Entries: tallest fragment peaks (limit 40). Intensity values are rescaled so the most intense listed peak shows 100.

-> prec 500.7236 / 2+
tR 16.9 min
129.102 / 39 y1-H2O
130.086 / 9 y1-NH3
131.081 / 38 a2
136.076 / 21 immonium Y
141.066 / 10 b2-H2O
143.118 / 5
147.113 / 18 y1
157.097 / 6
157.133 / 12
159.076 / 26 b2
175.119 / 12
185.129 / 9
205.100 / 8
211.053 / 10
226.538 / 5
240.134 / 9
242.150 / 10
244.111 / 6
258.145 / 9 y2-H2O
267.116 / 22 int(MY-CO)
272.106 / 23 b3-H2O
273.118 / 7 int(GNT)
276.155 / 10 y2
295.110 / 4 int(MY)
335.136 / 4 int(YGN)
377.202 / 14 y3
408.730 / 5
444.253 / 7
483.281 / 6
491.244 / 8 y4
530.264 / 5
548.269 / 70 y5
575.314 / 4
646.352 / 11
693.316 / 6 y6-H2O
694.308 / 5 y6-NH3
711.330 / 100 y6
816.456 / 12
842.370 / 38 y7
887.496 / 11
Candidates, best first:
1) GTMYGNTEK (99%)
Calculated monoisotopic mass: 999.4331 Da; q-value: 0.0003; Protein match: Flavoprotein (Ferpe_0664, H9UB99); Precursor neutral mass: 999.433 Da; Specificity: one end was not made by the enzyme; Residues the ladder does not order: G1-T2

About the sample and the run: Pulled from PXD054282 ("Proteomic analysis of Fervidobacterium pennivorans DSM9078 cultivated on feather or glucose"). The sample material stems from Fervidobacterium pennivorans DSM 9078. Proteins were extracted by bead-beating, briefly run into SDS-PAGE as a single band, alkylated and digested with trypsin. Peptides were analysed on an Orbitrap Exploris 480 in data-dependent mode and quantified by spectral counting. The sample: strain: DSM 9078; genome: CP003260. Digestion was done with trypsin. Acquisition was done on Orbitrap Exploris 480.